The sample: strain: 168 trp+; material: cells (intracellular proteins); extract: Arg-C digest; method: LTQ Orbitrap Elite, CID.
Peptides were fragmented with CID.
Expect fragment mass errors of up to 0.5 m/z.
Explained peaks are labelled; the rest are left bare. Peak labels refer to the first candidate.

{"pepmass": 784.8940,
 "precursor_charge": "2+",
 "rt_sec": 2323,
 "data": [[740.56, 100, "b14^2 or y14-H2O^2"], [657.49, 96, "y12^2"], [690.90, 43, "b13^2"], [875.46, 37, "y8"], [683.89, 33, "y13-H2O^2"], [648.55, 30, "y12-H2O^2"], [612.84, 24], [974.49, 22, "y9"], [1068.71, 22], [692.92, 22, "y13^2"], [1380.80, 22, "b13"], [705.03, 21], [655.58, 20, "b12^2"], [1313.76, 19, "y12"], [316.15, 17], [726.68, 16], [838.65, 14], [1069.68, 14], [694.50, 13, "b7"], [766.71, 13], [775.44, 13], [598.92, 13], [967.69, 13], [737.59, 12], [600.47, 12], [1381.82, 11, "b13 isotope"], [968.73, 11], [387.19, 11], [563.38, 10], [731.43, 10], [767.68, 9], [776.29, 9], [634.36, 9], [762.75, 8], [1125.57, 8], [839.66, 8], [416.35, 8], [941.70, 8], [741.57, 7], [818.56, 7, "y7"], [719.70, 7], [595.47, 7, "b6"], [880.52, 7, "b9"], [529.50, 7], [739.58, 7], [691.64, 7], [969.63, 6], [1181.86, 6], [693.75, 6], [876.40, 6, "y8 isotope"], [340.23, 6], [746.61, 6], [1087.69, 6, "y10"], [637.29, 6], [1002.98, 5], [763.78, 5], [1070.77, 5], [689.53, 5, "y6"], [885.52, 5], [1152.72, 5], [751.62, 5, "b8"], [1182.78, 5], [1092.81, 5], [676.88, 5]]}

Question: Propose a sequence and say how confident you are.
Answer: ALAPEIVGEEHYAVA (0.99)

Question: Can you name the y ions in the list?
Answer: y6, y7, y8, y9, y10, y12 and y13.

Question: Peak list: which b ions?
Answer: b6, b7, b8, b9, b12 and b13.

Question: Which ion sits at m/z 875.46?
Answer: The signal at m/z 875.46 corresponds to y8, namely the last 8 residues (GEEHYAVA), charge 1+.

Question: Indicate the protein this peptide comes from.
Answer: ATP synthase subunit beta (atpD, P37809), residues 353 to 367.